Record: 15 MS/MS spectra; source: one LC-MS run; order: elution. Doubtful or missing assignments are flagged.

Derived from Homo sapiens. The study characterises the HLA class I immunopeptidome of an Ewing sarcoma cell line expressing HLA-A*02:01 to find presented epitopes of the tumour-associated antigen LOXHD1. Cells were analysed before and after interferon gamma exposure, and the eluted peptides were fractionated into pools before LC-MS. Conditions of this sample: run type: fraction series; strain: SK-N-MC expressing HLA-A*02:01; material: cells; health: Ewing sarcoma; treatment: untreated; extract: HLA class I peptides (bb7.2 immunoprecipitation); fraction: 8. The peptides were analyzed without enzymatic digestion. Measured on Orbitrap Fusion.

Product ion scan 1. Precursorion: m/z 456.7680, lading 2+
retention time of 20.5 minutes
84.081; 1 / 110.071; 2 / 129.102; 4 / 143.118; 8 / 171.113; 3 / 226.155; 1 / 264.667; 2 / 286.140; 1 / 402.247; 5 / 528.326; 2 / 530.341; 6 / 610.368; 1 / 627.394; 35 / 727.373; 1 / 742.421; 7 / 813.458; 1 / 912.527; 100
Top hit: AVDPKGRAV (confidence 0.98)
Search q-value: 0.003
Organism: Homo sapiens
Measured neutral mass: 911.521 Da
Fragment assignments: 84.081 -> Imm-K-NH3 | 143.118 -> a2 | 171.113 -> b2 | 286.140 -> b3 | 402.247 -> y4 | 530.341 -> y5 | 610.368 -> y6-NH3 | 627.394 -> y6 | 742.421 -> y7 | 912.527 -> prec

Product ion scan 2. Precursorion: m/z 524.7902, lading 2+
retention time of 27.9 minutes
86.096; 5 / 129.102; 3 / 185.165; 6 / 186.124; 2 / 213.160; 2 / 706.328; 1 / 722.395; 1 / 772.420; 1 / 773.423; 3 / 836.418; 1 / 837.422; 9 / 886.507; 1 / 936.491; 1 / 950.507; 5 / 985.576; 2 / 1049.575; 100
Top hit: VLDEGKM[Oxidation]KL (confidence 0.50) or LVGQFEVLGS (confidence 0.15)
Another sequence also explains some of the peaks.
Measured neutral mass: 1047.566 Da
Fragment assignments (best match): 86.096 -> Imm-L/I | 185.165 -> a2 | 213.160 -> b2 | 772.420 -> y7-CH4SO | 836.418 -> y7

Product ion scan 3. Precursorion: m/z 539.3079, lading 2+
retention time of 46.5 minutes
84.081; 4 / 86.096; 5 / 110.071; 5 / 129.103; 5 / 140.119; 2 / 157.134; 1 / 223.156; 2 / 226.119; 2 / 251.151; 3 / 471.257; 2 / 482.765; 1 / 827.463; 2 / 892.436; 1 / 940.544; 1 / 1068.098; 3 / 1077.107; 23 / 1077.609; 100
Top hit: HLDLKPQNI (confidence 0.90)
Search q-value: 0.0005
Measured neutral mass: 1076.601 Da
Fragment assignments: 84.081 -> Imm-K-NH3 | 86.096 -> Imm-L/I | 110.071 -> Imm-H | 223.156 -> a2 | 251.151 -> b2 | 471.257 -> y4 | 827.463 -> y7 | 940.544 -> y8 | 1077.609 -> prec

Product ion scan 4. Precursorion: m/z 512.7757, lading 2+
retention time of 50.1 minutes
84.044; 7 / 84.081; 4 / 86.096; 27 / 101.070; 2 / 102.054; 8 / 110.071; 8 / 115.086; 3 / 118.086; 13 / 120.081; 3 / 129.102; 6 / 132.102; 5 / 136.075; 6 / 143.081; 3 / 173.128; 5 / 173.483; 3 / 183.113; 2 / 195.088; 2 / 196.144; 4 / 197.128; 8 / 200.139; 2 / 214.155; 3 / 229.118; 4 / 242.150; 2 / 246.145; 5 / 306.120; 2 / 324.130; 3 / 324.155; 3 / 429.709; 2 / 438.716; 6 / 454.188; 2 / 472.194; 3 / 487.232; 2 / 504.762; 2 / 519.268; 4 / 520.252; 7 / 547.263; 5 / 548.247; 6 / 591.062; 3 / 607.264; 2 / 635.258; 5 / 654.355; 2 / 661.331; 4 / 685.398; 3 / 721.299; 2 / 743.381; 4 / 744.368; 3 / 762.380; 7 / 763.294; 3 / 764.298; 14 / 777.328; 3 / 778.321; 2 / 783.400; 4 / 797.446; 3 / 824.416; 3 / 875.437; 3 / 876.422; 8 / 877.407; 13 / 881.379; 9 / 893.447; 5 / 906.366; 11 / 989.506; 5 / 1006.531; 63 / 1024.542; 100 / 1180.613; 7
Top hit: QLEGHLTNL (confidence 0.99)
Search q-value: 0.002
Organism: Homo sapiens
Measured neutral mass: 1023.537 Da
Fragment assignments: 84.044 -> Imm-E-H2O | 86.096 -> Imm-L/I | 101.070 -> a1 | 102.054 -> Imm-E | 110.071 -> Imm-H | 132.102 -> y1 | 214.155 -> a2 | 229.118 -> y2-NH3 | 242.150 -> b2 | 246.145 -> y2 | 306.120 -> int EGH-H2O | 324.130 -> int EGH | 438.716 -> b8-NH3++ | 547.263 -> b5-H2O | 548.247 -> b5-NH3 | 654.355 -> y6 | 661.331 -> b6-NH3 | 762.380 -> b7-NH3 | 783.400 -> y7 | 875.437 -> b8-H2O | 876.422 -> b8-NH3 | 893.447 -> b8 | 1024.542 -> prec

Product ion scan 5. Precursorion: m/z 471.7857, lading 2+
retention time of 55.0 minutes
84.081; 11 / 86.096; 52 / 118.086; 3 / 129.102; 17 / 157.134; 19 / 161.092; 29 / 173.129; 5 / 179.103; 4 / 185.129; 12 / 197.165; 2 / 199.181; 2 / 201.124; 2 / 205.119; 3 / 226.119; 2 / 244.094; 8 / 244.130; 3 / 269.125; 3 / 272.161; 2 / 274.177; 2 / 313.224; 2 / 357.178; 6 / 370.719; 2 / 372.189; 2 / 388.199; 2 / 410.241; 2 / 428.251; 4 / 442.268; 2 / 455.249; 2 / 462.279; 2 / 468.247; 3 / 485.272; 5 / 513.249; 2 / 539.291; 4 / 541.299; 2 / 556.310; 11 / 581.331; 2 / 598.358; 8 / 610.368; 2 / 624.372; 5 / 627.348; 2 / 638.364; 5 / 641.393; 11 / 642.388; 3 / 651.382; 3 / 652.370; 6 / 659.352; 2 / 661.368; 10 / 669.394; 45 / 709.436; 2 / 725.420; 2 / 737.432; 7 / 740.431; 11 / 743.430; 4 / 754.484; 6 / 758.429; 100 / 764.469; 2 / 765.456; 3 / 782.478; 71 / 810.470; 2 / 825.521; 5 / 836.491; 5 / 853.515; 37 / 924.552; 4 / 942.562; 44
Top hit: ALKDQLLAA (confidence 0.99)
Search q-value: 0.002
Organism: Homo sapiens
Measured neutral mass: 941.557 Da
Fragment assignments: 84.081 -> Imm-K-NH3 | 86.096 -> Imm-L/I | 157.134 -> a2 | 161.092 -> y2 | 185.129 -> b2 | 244.094 -> int DQ | 244.130 -> int KD | 274.177 -> y3 | 313.224 -> b3 | 357.178 -> int DQL | 370.719 -> y7-H2O++ | 372.189 -> int KDQ | 410.241 -> b4-H2O | 428.251 -> b4 | 485.272 -> int LKDQ | 556.310 -> b5 | 651.382 -> b6-H2O | 652.370 -> b6-NH3 | 669.394 -> b6 | 740.431 -> y7-H2O | 754.484 -> a7 | 764.469 -> b7-H2O | 765.456 -> b7-NH3 | 782.478 -> b7 | 825.521 -> a8 | 836.491 -> b8-NH3 | 853.515 -> b8 | 942.562 -> prec

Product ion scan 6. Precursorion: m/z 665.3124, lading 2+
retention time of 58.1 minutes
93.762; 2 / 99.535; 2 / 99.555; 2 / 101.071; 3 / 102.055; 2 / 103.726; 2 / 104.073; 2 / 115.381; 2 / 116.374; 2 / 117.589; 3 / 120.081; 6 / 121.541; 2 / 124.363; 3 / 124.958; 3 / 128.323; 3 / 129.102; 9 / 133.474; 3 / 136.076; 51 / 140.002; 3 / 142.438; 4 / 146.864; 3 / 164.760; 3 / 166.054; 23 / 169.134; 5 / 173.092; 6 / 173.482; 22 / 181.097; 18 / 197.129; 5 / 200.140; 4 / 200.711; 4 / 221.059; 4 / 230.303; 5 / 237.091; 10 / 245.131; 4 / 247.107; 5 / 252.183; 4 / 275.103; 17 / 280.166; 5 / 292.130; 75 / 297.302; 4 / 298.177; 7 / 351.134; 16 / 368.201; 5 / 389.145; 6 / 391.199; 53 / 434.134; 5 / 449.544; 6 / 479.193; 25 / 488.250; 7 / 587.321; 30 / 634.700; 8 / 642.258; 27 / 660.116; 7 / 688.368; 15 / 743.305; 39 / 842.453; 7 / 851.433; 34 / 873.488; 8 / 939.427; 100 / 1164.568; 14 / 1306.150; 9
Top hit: YQVPVTYQNAM[Oxidation] (confidence 0.99)
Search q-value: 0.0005
Organism: Homo sapiens
Measured neutral mass: 1328.610 Da
Fragment assignments: 101.071 -> Imm-Q | 102.055 -> y1-CH4SO | 136.076 -> Imm-Y | 166.054 -> y1 | 169.134 -> int VP-CO | 173.092 -> y2-CH4SO | 197.129 -> int VP | 237.091 -> y2 | 275.103 -> b2-NH3 | 280.166 -> int PVT-H2O | 292.130 -> b2 | 298.177 -> int PVT | 351.134 -> y3 | 391.199 -> b3 | 479.193 -> y4 | 488.250 -> b4 | 587.321 -> b5 | 642.258 -> y5 | 688.368 -> b6 | 743.305 -> y6 | 851.433 -> b7 | 939.427 -> y8 | 1164.568 -> b10

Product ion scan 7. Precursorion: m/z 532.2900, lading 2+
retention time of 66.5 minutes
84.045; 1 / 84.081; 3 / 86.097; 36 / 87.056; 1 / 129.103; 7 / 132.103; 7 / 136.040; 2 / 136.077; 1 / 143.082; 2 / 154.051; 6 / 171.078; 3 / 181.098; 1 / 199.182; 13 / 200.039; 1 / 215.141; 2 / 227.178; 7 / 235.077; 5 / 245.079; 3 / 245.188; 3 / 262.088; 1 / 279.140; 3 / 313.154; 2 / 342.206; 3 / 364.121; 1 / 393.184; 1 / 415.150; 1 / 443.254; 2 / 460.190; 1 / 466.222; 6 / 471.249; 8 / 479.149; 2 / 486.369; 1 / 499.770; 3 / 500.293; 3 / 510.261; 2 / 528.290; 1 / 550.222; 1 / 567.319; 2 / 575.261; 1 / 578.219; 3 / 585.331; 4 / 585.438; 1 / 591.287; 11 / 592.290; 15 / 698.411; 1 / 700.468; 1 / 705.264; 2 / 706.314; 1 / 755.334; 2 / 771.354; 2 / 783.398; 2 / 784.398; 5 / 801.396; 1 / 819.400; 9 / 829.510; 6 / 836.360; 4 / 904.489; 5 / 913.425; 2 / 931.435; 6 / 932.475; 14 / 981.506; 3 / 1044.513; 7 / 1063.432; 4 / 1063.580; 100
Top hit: SM[Oxidation]EDVKILL (confidence 0.99)
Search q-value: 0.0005
Organism: Homo sapiens
Measured neutral mass: 1062.565 Da
Fragment assignments: 84.045 -> Imm-E-H2O | 84.081 -> Imm-K-NH3 | 86.097 -> Imm-L/I | 132.103 -> y1 | 171.078 -> b2-CH4SO | 235.077 -> b2 | 245.188 -> y2 | 364.121 -> b3 | 415.150 -> b4-CH4SO | 479.149 -> b4 | 486.369 -> y4 | 500.293 -> prec-CH4SO++ | 550.222 -> a5 | 578.219 -> b5 | 585.438 -> y5 | 700.468 -> y6 | 706.314 -> b6 | 801.396 -> b7-H2O | 819.400 -> b7 | 829.510 -> y7 | 1063.580 -> prec
Probably co-isolated: LLDEPTNM[Oxidation]L, 2+, precursor 531.26. Ions: 227.178 -> b2 | 279.140 -> y2 | 342.206 -> b3 | 393.184 -> y3 | 471.249 -> b4 | 591.287 -> y5 | 783.398 -> b7

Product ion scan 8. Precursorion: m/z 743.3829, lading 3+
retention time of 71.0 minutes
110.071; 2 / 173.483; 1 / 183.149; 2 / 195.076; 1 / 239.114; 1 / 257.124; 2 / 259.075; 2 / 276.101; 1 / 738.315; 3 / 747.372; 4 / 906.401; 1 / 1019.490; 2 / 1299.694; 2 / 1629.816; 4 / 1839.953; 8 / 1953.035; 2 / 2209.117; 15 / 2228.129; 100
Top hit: QM[Oxidation]LPISNEPISKEEFVIHT (confidence 0.90)
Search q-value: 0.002
Organism: Homo sapiens
Measured neutral mass: 2227.127 Da
Fragment assignments: 110.071 -> Imm-H | 239.114 -> y2-H2O | 257.124 -> y2 | 259.075 -> b2-NH3 | 276.101 -> b2 | 1299.694 -> y11 | 1629.816 -> y14 | 1839.953 -> y16 | 1953.035 -> y17 | 2228.129 -> prec

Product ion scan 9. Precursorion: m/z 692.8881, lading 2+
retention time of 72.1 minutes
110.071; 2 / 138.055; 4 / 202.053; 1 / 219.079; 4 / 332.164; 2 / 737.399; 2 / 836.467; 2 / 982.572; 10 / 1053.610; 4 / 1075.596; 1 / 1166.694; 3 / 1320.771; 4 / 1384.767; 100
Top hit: AM[Oxidation]IAPLHFLEVK (confidence 0.90)
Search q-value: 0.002
Organism: Homo sapiens
Measured neutral mass: 1383.762 Da
Fragment assignments: 110.071 -> Imm-H | 219.079 -> b2 | 332.164 -> b3 | 982.572 -> y8 | 1053.610 -> y9 | 1075.596 -> b10-CH4SO | 1166.694 -> y10 | 1384.767 -> prec

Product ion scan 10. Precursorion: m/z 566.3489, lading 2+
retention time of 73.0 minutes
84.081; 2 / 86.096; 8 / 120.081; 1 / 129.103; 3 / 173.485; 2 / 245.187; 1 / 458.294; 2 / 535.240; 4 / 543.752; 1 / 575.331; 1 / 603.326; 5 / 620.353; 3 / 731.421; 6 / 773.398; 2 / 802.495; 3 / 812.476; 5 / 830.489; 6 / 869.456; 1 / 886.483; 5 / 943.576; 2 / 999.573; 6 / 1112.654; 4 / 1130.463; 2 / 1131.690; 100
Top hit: RIFGEKVLGL (confidence 0.90)
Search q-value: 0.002
Measured neutral mass: 1130.683 Da
Fragment assignments: 84.081 -> Imm-K-NH3 | 86.096 -> Imm-L/I | 120.081 -> Imm-F | 575.331 -> a5 | 603.326 -> b5 | 731.421 -> b6 | 802.495 -> a7 | 812.476 -> b7-H2O | 830.489 -> b7 | 943.576 -> b8 | 1131.690 -> prec

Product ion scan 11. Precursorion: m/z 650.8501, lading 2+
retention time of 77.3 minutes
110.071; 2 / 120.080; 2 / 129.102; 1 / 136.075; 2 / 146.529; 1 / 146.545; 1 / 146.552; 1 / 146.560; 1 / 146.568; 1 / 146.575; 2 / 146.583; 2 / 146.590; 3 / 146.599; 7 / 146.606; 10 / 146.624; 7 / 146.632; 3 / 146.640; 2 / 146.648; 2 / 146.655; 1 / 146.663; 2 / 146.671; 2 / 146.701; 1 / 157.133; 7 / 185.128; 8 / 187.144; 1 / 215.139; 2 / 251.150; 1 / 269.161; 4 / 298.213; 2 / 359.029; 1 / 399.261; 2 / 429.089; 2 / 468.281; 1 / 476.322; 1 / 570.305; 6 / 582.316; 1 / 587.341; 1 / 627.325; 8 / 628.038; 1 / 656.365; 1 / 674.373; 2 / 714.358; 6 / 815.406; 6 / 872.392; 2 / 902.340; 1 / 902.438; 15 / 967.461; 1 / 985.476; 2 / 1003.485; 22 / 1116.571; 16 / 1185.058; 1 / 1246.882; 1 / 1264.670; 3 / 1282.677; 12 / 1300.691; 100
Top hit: ALLTSTSGPGFHL (confidence 0.99)
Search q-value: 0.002
Organism: Homo sapiens
Measured neutral mass: 1299.686 Da
Fragment assignments: 110.071 -> Imm-H | 120.080 -> Imm-F | 157.133 -> a2 | 185.128 -> b2 | 251.150 -> y2-H2O | 269.161 -> y2 | 298.213 -> b3 | 399.261 -> b4 | 468.281 -> b5-H2O | 570.305 -> y5 | 587.341 -> b6 | 627.325 -> y6 | 656.365 -> b7-H2O | 674.373 -> b7 | 714.358 -> y7 | 815.406 -> y8 | 902.438 -> y9 | 985.476 -> y10-H2O | 1003.485 -> y10 | 1116.571 -> y11 | 1300.691 -> prec

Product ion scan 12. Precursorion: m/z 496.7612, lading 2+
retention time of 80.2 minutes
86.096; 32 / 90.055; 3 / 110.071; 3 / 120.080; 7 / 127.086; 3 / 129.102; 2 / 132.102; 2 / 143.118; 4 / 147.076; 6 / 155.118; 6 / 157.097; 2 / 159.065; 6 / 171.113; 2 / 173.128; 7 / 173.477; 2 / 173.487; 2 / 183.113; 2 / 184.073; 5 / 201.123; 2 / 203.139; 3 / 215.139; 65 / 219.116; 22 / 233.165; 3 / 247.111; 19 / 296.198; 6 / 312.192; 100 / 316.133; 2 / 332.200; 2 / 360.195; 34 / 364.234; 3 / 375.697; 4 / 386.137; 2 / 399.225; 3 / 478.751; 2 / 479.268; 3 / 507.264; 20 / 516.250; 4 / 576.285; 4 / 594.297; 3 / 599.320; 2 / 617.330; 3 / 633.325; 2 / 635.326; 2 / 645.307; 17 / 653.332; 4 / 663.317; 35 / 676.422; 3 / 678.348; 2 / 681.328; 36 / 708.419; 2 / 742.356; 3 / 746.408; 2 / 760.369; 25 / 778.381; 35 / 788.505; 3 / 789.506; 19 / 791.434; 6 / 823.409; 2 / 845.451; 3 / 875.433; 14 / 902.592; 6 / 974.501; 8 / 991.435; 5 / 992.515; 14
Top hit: M[Oxidation]VLFSSPPV (confidence 0.99)
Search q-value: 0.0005
Organism: Homo sapiens
Measured neutral mass: 991.508 Da
Fragment assignments: 86.096 -> Imm-L/I | 120.080 -> Imm-F | 183.113 -> b2-CH4SO | 215.139 -> y2 | 219.116 -> a2 | 247.111 -> b2 | 296.198 -> b3-CH4SO | 312.192 -> y3 | 332.200 -> a3 | 360.195 -> b3 | 399.225 -> y4 | 479.268 -> a4 | 507.264 -> b4 | 576.285 -> b5-H2O | 594.297 -> b5 | 617.330 -> b6-CH4SO | 633.325 -> y6 | 653.332 -> a6 | 663.317 -> b6-H2O | 681.328 -> b6 | 746.408 -> y7 | 760.369 -> b7-H2O | 778.381 -> b7 | 875.433 -> b8 | 992.515 -> prec

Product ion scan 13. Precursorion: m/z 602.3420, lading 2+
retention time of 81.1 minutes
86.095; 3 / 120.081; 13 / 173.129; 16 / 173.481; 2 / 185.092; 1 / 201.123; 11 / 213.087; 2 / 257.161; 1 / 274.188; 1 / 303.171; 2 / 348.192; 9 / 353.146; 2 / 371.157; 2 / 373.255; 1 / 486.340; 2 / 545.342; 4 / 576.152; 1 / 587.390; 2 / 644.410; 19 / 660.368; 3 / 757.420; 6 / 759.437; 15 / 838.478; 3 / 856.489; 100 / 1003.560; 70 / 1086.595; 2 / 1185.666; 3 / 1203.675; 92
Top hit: SIFPDGTIVRV (confidence 0.99)
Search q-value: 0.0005
Organism: Homo sapiens
Measured neutral mass: 1202.669 Da
Fragment assignments: 86.095 -> Imm-L/I | 120.081 -> Imm-F | 173.129 -> a2 | 185.092 -> int PD-CO | 201.123 -> b2 | 213.087 -> int PD | 257.161 -> y2-NH3 | 274.188 -> y2 | 348.192 -> b3 | 371.157 -> int PDGT | 373.255 -> y3 | 486.340 -> y4 | 587.390 -> y5 | 644.410 -> y6 | 759.437 -> y7 | 838.478 -> y8-H2O | 856.489 -> y8 | 1003.560 -> y9 | 1086.595 -> b10 | 1203.675 -> prec

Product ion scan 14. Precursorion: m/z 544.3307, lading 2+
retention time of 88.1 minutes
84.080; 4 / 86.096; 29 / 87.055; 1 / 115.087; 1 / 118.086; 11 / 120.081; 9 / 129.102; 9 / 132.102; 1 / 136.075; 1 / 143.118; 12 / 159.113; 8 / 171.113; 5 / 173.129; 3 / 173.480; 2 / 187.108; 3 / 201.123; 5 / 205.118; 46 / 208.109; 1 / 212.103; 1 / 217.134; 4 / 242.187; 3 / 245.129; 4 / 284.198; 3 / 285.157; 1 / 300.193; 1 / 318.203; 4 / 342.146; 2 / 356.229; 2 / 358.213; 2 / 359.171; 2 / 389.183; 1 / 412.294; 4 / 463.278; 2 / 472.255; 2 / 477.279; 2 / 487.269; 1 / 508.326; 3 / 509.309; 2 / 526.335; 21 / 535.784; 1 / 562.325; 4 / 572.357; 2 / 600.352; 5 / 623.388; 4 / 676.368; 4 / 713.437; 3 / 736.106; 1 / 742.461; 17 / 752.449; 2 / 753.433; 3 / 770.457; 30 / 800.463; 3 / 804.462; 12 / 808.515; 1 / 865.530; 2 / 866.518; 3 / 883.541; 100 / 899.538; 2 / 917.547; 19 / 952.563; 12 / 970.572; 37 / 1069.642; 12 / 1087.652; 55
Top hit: GLLKNPFLSV (confidence 0.99)
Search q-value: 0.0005
Organism: Homo sapiens
Measured neutral mass: 1086.647 Da
Fragment assignments: 84.080 -> Imm-K-NH3 | 86.096 -> Imm-L/I | 87.055 -> Imm-N | 118.086 -> y1 | 120.081 -> Imm-F | 143.118 -> a2 | 171.113 -> b2 | 173.129 -> int LS-CO | 187.108 -> y2-H2O | 201.123 -> int LS | 205.118 -> y2 | 212.103 -> int NP | 217.134 -> int PF-CO | 242.187 -> int LK | 245.129 -> int PF | 284.198 -> b3 | 300.193 -> y3-H2O | 318.203 -> y3 | 356.229 -> int LKN | 358.213 -> int PFL | 359.171 -> int NPF | 412.294 -> b4 | 472.255 -> int NPFL | 477.279 -> b9-NH3++ | 487.269 -> int KNPF | 508.326 -> b5-H2O | 509.309 -> b5-NH3 | 526.335 -> b5 | 562.325 -> y5 | 623.388 -> b6 | 676.368 -> y6 | 742.461 -> a7 | 752.449 -> b7-H2O | 753.433 -> b7-NH3 | 770.457 -> b7 | 804.462 -> y7 | 865.530 -> b8-H2O | 866.518 -> b8-NH3 | 883.541 -> b8 | 899.538 -> y8-H2O | 917.547 -> y8 | 952.563 -> b9-H2O | 970.572 -> b9 | 1087.652 -> prec

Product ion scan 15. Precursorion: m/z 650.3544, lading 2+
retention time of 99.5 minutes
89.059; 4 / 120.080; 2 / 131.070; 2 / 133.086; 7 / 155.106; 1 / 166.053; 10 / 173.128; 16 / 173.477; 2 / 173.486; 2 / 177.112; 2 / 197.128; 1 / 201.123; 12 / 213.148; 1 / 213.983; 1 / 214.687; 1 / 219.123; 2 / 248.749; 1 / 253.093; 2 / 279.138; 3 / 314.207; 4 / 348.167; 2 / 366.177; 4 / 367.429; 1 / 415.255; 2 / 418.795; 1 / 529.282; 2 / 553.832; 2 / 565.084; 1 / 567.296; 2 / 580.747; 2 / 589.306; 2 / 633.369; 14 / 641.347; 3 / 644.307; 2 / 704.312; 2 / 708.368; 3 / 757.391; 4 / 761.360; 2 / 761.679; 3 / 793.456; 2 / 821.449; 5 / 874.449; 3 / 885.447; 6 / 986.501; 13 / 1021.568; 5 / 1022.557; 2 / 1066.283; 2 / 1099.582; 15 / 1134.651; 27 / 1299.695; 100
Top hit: SILTQIDHILM[Oxidation] (confidence 0.99)
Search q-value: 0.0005
Organism: Homo sapiens
Measured neutral mass: 1298.694 Da
Fragment assignments: 166.053 -> y1 | 173.128 -> a2 | 201.123 -> b2 | 253.093 -> int DH | 279.138 -> y2 | 314.207 -> b3 | 366.177 -> int IDH | 415.255 -> b4 | 529.282 -> y4 | 641.347 -> prec-H2O++ | 644.307 -> y5 | 757.391 -> y6 | 821.449 -> y7-CH4SO | 885.447 -> y7 | 986.501 -> y8 | 1021.568 -> b9 | 1099.582 -> y9 | 1134.651 -> b10 | 1299.695 -> prec